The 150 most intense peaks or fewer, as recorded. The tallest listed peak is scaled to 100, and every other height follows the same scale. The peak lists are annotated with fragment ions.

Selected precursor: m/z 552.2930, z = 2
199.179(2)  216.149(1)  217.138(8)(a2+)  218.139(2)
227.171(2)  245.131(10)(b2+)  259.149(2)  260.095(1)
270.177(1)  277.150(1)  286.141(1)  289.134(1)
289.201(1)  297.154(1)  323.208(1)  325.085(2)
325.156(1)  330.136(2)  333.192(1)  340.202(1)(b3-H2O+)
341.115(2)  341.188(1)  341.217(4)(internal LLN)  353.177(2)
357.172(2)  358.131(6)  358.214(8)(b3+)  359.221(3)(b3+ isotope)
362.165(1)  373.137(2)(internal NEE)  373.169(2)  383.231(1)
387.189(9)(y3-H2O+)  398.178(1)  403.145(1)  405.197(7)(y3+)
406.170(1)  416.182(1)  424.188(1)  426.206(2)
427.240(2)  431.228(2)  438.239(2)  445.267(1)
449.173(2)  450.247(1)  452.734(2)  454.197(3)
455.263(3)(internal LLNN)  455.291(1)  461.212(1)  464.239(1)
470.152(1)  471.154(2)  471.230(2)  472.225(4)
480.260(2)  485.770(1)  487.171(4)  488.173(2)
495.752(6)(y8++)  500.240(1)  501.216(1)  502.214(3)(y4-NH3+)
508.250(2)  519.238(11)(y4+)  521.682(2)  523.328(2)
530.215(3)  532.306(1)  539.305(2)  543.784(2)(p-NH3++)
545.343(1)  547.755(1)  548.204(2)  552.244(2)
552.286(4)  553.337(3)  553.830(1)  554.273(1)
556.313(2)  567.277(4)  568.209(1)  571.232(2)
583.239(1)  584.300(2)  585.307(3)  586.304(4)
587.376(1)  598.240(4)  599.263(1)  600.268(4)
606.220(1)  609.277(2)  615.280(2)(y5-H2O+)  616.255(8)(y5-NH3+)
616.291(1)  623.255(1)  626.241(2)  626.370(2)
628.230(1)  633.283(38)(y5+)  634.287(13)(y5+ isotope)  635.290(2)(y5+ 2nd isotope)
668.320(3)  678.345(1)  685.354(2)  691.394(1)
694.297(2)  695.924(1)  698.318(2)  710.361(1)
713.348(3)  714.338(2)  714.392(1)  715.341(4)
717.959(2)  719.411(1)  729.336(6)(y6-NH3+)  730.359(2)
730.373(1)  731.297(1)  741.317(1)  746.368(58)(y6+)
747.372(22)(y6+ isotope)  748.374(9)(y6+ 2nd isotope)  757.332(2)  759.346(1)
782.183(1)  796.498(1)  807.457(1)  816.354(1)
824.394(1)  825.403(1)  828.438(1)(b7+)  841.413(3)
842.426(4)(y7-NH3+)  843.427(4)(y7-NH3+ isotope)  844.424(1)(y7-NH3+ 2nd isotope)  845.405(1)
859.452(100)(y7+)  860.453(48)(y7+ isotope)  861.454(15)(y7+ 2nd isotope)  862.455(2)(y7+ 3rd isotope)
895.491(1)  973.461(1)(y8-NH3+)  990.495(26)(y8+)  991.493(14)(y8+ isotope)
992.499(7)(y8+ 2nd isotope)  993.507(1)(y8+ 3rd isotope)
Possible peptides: {"IMLLNNEEK": 0.99}
Monoisotopic mass: 1102.5692 Da | Precursor mass error: +2.0 ppm | Backbone bonds with an ion: 7 of 8 | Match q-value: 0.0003 | Source protein: Trigger factor (tig, A0A5C6KD54) | Species: Phocaeicola dorei | Precursor neutral mass: 1102.571 Da | Stretches of unproven order: E8-K9

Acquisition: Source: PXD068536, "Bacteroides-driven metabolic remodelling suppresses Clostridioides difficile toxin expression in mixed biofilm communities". The sample is from Phocaeicola dorei CL02T00C15. The sample: strain: CL02T00C15; medium: SAB+ broth. Proteolytic enzyme: trypsin. Instrument = timsTOF Pro.